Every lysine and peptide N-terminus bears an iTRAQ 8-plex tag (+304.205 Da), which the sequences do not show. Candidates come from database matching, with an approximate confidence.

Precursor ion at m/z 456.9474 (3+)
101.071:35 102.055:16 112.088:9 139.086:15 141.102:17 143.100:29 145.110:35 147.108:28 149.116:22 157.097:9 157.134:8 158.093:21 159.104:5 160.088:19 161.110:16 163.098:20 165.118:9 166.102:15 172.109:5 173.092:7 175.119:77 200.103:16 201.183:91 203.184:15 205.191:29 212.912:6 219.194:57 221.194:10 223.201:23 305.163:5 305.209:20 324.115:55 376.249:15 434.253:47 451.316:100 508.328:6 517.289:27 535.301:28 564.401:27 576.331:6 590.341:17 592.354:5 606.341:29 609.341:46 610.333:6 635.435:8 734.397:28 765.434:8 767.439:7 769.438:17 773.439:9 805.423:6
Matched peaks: 101.07 imm Q; 102.06 imm E; 305.21 whole tag; 434.25 b1; 451.32 y1; 517.29 b2-H2O; 535.30 b2; 564.40 y2; 606.34 b3; 635.44 y3; 734.40 b4; 805.42 b5
What it could be:
#1 ETAQALK: 80%
#2 ETAQAIK: 15%
Mass alone cannot separate the I and L versions.

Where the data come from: Material from Acanthochromis polyacanthus was analysed. Sample details: material: whole brain; time: juvenile, 5 weeks old; extract: protein, tryptic peptides, SCX fractionated; mixed channels: control and elevated CO2 (short-term, long-term, inter-generational) for sensitive and tolerant parental phenotypes. Protease used: trypsin. Mass spectrometer used: Q Exactive HF.